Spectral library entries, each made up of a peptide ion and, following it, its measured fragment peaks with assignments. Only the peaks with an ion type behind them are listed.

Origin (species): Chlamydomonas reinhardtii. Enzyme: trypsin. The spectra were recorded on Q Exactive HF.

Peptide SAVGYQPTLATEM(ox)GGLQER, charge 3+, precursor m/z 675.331
175.119 8 y_1+
432.221 9 y_3+
588.274 6 b_6-H2O+
602.322 19 y_5+
606.286 9 b_6+
659.347 100 y_6+
742.384 72 y_7-CH4SO+
806.386 54 y_7+
871.423 80 y_8-CH4SO+
917.413 10 y_8-H2O+
935.426 61 y_8+
972.476 58 y_9-CH4SO+
1036.466 37 y_9+
1089.502 19 y_10-H2O+
1107.498 34 y_10+
1354.698 59 y_13-CH4SO+
1418.687 14 y_13+
Conf.: 0.99